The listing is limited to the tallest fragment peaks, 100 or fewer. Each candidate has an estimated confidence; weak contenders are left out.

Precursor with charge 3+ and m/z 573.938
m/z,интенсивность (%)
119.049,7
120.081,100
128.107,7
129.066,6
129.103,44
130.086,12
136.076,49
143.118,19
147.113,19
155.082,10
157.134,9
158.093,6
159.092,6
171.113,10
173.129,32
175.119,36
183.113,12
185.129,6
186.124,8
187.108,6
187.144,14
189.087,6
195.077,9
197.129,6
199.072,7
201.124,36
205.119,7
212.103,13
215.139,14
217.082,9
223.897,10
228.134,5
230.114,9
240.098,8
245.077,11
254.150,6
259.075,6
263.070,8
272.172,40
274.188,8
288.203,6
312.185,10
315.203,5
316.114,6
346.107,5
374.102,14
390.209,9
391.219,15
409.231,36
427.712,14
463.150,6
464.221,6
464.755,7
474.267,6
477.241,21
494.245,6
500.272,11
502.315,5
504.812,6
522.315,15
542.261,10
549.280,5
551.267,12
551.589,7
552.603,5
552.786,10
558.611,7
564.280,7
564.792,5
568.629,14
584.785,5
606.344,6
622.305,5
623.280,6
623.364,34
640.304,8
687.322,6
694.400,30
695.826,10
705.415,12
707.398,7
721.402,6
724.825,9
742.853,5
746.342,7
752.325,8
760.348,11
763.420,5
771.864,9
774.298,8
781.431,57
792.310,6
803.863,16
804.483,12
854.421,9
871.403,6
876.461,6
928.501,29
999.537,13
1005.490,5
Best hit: LSEM(ox)DEAFSATLHPR
Chance of being right: 99%
Theoretical neutral mass: 1718.7934 Da
Bonds covered: 14 of 14
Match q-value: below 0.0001
Precursor neutral mass: 1718.792 Da
Residues the ladder does not order: none
Annotated peaks: imm. F 120.08, y1-NH3 158.09, a2 173.13, y1 175.12, b2-H2O 183.11, TL-CO internal 187.14, SE-CO internal 189.09, TL-H2O internal 197.13, SE-H2O internal 199.07, b2 201.12, y3++ 205.12, TL internal 215.14, SE internal 217.08, DE internal 245.08, M(ox)D internal 263.07, y2 272.17, y5++ 312.19, DEA internal 316.11, y7++ 391.22, y3 409.23, M(ox)DEA internal 463.15, y12+++ 464.22, y8++ 464.76, y9++ 500.27, y4 522.32, precursor-CH4SO+++ 552.60, y10++ 564.79, y11++ 622.31, y5 623.36, y6 694.40, y12++ 695.83, b13++ 724.83, y13++ 760.35, y7-H2O 763.42, y14-CH4SO++ 771.86, b7-H2O 774.30, y7 781.43, b7 792.31, y14++ 803.86, y8 928.50, y9 999.54

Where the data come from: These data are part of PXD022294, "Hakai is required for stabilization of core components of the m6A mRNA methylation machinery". organism=Drosophila melanogaster. Conditions of this sample: strain: S2R+; material: cells; genotype: control knockdown (lacZ dsRNA). Digestion was done with trypsin. The measurements used Q Exactive Plus as the mass spectrometer and HCD for fragmentation.